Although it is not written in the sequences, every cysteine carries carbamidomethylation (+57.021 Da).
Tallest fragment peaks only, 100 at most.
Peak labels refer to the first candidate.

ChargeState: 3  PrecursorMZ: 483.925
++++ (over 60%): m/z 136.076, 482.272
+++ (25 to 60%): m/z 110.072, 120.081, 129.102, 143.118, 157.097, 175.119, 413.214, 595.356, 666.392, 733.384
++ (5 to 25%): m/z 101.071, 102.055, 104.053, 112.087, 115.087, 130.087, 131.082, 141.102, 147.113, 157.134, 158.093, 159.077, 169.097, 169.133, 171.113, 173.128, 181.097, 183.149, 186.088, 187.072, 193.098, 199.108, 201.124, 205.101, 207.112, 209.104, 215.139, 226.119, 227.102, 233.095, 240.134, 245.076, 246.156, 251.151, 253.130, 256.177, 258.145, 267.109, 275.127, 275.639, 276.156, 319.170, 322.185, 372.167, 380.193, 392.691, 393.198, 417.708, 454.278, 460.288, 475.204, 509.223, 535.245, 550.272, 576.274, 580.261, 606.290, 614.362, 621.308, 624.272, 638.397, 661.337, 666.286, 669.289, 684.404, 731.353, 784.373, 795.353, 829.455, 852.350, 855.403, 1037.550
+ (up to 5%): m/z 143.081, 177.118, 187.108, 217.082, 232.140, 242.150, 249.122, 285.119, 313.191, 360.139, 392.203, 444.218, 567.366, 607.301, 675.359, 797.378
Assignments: y1 +K at 147.113, y2 +E at 276.156, y3 +H at 413.214, y3^2 at 207.112, y4 +H at 550.272, y4^2 at 275.639, y5 +A at 621.308, y6 +Y at 784.373, y6^2 at 392.691, y7 +A at 855.403, b2 +RV at 256.177, b3^2 +P at 177.118, b4 +E at 482.272, b5 +I at 595.356, b6 +A at 666.392, b7 +Y at 829.455, b9 +AH at 1037.550, y1-H2O at 129.102, y1-NH3 at 130.087, y2-H2O at 258.145, b2-NH3^2 at 120.081, a4 at 454.278, a6 at 638.397, int PE-CO at 199.108, int AH at 209.104, int PE at 227.102, int HE at 267.109, int HH at 275.127, int YAH at 372.167, int AHHE at 475.204, int YAHH at 509.223, immonium E at 102.055, immonium H at 110.072, immonium R-NH3 at 112.087, immonium Y at 136.076
Top hit: RVPEIAYAHHEK
Assignment confidence: near certain
Mods: none
Formula: C65H100N20O18
Share of listed intensity explained: 55%
Stretches of unproven order: R1-V2

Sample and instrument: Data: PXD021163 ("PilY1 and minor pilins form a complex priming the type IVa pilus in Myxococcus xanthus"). Sample from Myxococcus xanthus DK 1622. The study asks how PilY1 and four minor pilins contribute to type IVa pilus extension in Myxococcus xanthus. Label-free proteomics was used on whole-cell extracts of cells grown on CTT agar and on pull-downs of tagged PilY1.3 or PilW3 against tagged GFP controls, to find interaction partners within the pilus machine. Peptides were produced with trypsin as the protease. Mass spectrometer: Q Exactive.